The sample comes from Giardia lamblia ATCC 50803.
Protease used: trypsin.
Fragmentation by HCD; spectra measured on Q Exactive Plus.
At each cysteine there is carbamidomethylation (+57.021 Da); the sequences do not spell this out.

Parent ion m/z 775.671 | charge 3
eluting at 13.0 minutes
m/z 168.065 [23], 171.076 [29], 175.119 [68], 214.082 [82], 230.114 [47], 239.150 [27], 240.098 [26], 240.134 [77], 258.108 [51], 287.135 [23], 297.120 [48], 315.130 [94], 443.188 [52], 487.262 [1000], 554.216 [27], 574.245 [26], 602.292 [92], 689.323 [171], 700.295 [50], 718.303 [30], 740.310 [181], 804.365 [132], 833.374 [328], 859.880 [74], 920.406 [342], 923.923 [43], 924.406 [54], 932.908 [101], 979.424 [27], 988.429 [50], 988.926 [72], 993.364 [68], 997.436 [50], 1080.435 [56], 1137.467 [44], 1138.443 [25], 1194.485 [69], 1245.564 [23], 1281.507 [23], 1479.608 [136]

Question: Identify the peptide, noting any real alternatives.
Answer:
1. GSSTQEQKPTSGGCSGSSDPSQR - near certain

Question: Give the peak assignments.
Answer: 175.119 y1+, 214.082 b3-H2O+, 230.114 int. TQ, 240.098 int. QE-H2O, 258.108 int. QE, 315.130 b4-H2O+, 443.188 b5-H2O+, 487.262 y4+, 602.292 y5+, 689.323 y6+, 700.295 b7-H2O+, 718.303 b7+, 740.310 y15++, 804.365 y16++, 833.374 y8+, 859.880 y17-NH3++, 920.406 y9+, 924.406 y18-NH3++, 932.908 y18++, 988.429 y19-NH3++, 988.926 y19-NH3++ isotope, 1080.435 y10+, 1137.467 y11+, 1194.485 y12+, 1245.564 b13+, 1281.507 y13+, 1479.608 y15+

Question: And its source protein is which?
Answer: High cysteine membrane protein (GL50803_0029147, A8B2G6, Giardia intestinalis), residues 44 to 66.

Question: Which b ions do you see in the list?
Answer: b7 and b13.